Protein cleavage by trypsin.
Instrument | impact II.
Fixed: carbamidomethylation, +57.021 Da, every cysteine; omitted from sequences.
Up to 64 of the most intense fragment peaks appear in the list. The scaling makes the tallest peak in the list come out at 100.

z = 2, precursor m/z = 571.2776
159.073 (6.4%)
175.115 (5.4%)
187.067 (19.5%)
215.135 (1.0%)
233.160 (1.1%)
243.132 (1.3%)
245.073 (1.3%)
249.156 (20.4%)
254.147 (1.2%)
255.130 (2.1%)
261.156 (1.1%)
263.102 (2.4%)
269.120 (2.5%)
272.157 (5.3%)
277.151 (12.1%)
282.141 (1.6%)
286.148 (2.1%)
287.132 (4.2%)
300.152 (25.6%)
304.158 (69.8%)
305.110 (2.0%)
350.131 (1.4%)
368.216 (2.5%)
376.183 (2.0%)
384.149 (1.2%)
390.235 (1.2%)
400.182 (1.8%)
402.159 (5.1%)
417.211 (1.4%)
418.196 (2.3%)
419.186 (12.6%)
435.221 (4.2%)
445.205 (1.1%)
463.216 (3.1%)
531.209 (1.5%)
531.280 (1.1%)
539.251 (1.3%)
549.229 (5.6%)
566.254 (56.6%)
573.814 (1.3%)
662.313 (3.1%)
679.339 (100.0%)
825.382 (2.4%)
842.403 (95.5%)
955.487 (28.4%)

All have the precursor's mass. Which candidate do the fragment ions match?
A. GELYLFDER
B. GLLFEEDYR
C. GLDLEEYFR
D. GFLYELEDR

A, namely GELYLFDER. Matched b and y ions per candidate: 8 for A, 0 for B, 0 for C and 1 for D.

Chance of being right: 99%
Ion assignments: 159.073 -> a2; 175.115 -> y1; 187.067 -> b2; 243.132 -> internal EL; 245.073 -> internal DE; 263.102 -> internal FD; 272.157 -> a3; 277.151 -> internal LY; 282.141 -> b3-H2O; 286.148 -> y2-H2O; 287.132 -> y2-NH3; 300.152 -> b3; 304.158 -> y2; 376.183 -> internal LFD; 390.235 -> internal LYL; 402.159 -> y3-NH3; 419.186 -> y3; 435.221 -> a4; 445.205 -> b4-H2O; 463.216 -> b4; 539.251 -> internal YLFD; 549.229 -> y4-NH3; 566.254 -> y4; 662.313 -> y5-NH3; 679.339 -> y5; 825.382 -> y6-NH3; 842.403 -> y6; 955.487 -> y7